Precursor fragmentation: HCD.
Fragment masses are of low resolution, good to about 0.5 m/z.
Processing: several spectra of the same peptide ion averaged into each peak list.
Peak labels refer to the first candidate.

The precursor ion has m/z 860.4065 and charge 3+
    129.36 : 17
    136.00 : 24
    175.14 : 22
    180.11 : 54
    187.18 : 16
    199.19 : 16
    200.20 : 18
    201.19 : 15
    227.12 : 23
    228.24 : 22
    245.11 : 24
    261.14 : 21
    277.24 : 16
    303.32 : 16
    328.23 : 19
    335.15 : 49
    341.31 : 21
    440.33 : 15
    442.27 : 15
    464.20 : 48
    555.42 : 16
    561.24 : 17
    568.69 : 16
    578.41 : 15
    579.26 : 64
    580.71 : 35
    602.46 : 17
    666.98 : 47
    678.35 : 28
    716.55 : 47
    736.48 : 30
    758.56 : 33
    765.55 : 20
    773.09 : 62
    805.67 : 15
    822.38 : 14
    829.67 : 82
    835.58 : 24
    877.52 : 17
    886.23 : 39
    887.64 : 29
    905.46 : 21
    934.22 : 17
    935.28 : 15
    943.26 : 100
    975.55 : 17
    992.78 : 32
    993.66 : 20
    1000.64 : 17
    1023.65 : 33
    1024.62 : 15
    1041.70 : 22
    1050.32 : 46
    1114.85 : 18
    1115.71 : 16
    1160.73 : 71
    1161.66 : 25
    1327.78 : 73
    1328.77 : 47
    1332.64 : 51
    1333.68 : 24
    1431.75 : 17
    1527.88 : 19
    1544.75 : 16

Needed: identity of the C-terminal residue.
The residue is lysine (K).

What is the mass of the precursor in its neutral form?
Evaluating 3 × (m/z − 1.00728) gives 2578.198 Da.

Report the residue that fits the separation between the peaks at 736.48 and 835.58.
With a residue mass of 99.07, valine (V) matches the gap of 99.10.

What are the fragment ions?
m/z 303.32: y2 +RK
m/z 578.41: y4 +C[+57.0215]D
m/z 736.48: y6 +GT
m/z 835.58: y7 +V
m/z 1023.65: y9 +GM
m/z 1160.73: y10 +H
m/z 1332.64: y12 +GD
m/z 666.98: y12^2
m/z 1431.75: y13 +V
m/z 716.55: y13^2
m/z 1544.75: y14 +L
m/z 773.09: y14^2
m/z 829.67: y15^2 +I
m/z 886.23: y16^2 +I
m/z 943.26: y17^2 +N
m/z 992.78: y18^2 +V
m/z 1050.32: y19^2 +D
m/z 1114.85: y20^2 +E
m/z 129.36: y1-H2O
m/z 1527.88: y14-NH3
m/z 934.22: y17-H2O^2
m/z 187.18: b2-H2O
m/z 905.46: b8-NH3
m/z 1024.62: y9 M+1
m/z 1161.66: y10 M+1
m/z 1333.68: y12 M+1

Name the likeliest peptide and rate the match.
GM[+15.9949]FEDVNIILVGDHGMVGTC[+57.0215]DRK [almost certain]

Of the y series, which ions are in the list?
y2, y4, y6, y7, y9, y10, y12, y13, y14, y15, y16, y17, y18, y19 and y20.